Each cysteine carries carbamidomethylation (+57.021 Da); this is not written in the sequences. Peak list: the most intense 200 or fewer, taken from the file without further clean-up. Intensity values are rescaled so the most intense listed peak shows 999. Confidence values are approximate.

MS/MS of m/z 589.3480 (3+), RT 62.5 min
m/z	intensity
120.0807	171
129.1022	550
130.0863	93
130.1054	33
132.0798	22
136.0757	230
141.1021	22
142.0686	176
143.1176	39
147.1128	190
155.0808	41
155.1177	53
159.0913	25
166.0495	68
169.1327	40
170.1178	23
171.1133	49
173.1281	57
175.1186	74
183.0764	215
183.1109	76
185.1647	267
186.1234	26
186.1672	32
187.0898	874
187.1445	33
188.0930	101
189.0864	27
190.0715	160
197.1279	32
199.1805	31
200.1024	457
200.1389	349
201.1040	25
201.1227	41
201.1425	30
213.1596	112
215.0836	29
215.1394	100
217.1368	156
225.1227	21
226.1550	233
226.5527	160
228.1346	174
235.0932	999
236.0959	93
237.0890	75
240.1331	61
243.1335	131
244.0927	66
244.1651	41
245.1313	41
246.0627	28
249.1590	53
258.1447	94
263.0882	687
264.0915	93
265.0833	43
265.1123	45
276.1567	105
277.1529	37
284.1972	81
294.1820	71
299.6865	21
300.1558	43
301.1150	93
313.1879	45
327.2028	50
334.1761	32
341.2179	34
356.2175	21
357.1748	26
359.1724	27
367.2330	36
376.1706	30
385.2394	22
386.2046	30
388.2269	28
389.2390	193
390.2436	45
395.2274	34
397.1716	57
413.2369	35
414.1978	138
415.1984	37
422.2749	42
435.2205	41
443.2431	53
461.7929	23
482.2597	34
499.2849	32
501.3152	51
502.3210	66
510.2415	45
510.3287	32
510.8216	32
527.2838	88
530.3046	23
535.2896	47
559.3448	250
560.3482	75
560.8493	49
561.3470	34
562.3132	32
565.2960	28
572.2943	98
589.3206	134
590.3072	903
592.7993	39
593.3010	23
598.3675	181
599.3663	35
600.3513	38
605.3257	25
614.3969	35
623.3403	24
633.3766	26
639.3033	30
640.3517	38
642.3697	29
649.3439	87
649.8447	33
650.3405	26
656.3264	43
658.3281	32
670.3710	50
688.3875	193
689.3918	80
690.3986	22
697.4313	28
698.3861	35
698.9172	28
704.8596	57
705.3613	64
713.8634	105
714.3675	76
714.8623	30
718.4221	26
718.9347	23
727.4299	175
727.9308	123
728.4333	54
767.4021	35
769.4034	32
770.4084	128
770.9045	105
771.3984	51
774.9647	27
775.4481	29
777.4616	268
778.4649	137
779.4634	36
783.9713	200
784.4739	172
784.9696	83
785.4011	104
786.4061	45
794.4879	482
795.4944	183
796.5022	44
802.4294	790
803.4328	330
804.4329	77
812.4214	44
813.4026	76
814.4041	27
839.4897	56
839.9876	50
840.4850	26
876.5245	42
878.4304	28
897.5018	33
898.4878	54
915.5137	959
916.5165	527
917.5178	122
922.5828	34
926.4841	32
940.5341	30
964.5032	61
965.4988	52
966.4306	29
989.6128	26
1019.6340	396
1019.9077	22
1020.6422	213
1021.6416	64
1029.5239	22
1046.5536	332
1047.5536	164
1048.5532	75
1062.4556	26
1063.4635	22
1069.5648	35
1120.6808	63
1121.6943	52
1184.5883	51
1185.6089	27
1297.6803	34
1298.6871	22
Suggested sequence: AQLGLYTPKPVPINVR (prob. 0.99)
PTMs: none
Formula: C82H136N22O21
Calculated monoisotopic mass: 1765.0250 Da
Precursor mass error: -1.6 ppm
Matched intensity: 23%
Cleavages seen: 12 of 15
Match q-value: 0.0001
Protein match: histidine kinase (Ferpe_1800, H9UEB0)
Taxon: Fervidobacterium pennivorans
Assigned peaks: y7 (794.4879), b2 (200.1024), y9 (1019.6340), y7-NH3 (777.4616), immonium Y (136.0757), b2-NH3 (183.0764), y9 isotope (1020.6422), y14 2+ (783.9713), y7-NH3 2+ (389.2390), y7 isotope (795.4944), y5 (598.3675), y13 2+ (727.4299), y14 2+ isotope (784.4739), y7-NH3 isotope (778.4649), y13 2+ isotope (727.9308), y14 2+ 2nd isotope (784.9696), int LGL (284.1972), y1 (175.1186), int PVP (294.1820), y9 2nd isotope (1021.6416), y10 (1120.6808), y15-NH3 2+ (839.4897), y13 2+ 2nd isotope (728.4333), y4 (501.3152), y15-NH3 2+ isotope (839.9876), int TPK (327.2028), b3 (313.1879), y7 2nd isotope (796.5022), int PKPV (422.2749), int GLYT (435.2205), y7-NH3 2nd isotope (779.4634), y5 isotope (599.3663), y8 (922.5828), int GLY (334.1761), y3 (388.2269), y12 2+ (698.9172), y6 (697.4313), y14-H2O 2+ (774.9647), y13-H2O 2+ (718.4221), y15-NH3 2+ 2nd isotope (840.4850), b2 isotope (201.1040), y8 2+ (461.7929), y5 2+ (299.6865)
Apparently also in the isolation window: MMINEGLLEK, 2+, precursor 589.30. Ions: y1 (147.1128), b2 (263.0882), y2 (276.1567), b3 (376.1706), y4 (502.3210), y5 (559.3448), y6 (688.3875), y7 (802.4294), y8 (915.5137), y9 (1046.5536)

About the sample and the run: Source organism: Fervidobacterium pennivorans DSM 9078. Recorded for this sample: strain: DSM 9078; genome: CP003260. Protease used: trypsin. The instrument in this experiment was Orbitrap Exploris 480.